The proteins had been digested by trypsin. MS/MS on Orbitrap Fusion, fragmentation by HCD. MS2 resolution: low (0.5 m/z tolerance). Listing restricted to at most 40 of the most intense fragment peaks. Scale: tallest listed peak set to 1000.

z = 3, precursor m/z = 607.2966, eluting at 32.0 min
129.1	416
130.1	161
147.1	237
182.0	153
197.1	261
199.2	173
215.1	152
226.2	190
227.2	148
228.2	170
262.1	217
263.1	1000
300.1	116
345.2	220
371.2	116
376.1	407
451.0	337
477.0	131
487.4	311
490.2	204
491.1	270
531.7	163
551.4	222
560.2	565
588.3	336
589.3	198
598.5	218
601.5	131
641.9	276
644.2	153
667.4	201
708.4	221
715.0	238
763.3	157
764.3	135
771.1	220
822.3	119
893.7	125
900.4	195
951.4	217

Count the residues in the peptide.
A total of 15 residues.

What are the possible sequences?
AAHSYNPKEFDWNLK
Chance of being right: 99%
Not ruled out: none close

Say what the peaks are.
147.1 -> y1, 560.2 -> y4, 822.3 -> y6, 951.4 -> y7, 771.1 -> y12^2, 644.2 -> b6, 371.2 -> b7^2, 129.1 -> y1-H2O, 262.1 -> b3-H2O, 715.0 -> b12-H2O^2, 601.5 -> precursor-H2O^3

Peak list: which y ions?
y1, y4, y6, y7 and y12.

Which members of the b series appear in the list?
b6 and b7.

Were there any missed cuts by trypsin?
1 found, after K8.